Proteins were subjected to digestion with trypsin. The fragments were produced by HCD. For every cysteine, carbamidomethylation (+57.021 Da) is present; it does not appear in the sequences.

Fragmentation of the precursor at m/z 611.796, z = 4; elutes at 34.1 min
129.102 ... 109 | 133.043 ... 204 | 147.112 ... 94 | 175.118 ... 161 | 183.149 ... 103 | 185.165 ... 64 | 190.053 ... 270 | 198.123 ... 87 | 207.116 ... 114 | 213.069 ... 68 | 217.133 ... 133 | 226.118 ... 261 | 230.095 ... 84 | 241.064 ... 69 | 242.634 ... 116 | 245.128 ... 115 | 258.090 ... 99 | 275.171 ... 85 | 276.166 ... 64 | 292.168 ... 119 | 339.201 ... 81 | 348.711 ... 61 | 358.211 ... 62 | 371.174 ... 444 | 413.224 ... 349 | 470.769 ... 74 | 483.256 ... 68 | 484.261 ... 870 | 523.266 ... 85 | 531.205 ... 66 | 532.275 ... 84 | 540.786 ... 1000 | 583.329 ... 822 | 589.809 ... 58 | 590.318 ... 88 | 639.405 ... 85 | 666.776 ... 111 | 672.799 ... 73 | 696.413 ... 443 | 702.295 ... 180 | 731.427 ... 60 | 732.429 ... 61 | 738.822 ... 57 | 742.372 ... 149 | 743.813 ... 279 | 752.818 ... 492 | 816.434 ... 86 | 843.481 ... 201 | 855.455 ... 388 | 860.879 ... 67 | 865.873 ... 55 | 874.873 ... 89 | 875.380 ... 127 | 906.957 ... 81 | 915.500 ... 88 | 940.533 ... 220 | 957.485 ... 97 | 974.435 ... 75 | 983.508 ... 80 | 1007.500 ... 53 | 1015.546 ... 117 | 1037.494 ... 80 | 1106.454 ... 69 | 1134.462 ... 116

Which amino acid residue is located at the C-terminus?
R (arginine).

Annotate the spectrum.
133.04 = a1; 175.12 = y1; 207.12 = y3++; 217.13 = internal-PF-CO; 230.10 = a2; 242.63 = y4++; 245.13 = internal-PF; 258.09 = b2; 276.17 = y2; 292.17 = y5++; 348.71 = y6++; 358.21 = internal-PFL; 371.17 = b3; 413.22 = y3; 470.77 = y8++; 484.26 = y4; 531.21 = b4; 583.33 = y5; 666.78 = b11++; 696.41 = y6; 702.30 = b12++; 743.81 = b13-H2O++; 752.82 = b13++; 843.48 = y7; 865.87 = b15-H2O++; 874.87 = b15++; 875.38 = b15++ isotope; 906.96 = y16++; 940.53 = y8; 957.49 = y17++; 1037.49 = y18++; 1106.45 = b9

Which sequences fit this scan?
CPLCTCSARPEATPFLVAHTR
Confidence in the match: confident, 99%